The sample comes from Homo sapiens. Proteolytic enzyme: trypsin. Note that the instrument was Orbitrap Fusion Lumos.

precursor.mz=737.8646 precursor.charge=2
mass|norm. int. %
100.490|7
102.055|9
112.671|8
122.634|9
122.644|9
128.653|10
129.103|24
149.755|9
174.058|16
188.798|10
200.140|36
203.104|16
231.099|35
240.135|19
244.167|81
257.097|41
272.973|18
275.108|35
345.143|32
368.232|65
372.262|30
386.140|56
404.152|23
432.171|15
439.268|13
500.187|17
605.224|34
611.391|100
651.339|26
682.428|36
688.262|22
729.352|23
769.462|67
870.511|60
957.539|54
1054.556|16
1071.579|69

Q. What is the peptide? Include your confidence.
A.
1. [+42.0106]-MTENSTSAPAAKPK, 99%

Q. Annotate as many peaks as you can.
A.
- imm(E), 102.055
- y1-H2O, 129.103
- b1, 174.058
- AK internal, 200.140
- TE-CO internal, 203.104
- TE internal, 231.099
- APA internal, 240.135
- y2, 244.167
- b2-H2O, 257.097
- b2, 275.108
- TEN internal, 345.143
- PAAK internal, 368.232
- y3, 372.262
- b3-H2O, 386.140
- b3, 404.152
- b4-H2O, 500.187
- b5, 605.224
- y6, 611.391
- y13^2, 651.339
- y7, 682.428
- b6-H2O, 688.262
- precursor-NH3^2, 729.352
- y8, 769.462
- y9, 870.511
- y10, 957.539
- y11-NH3, 1054.556
- y11, 1071.579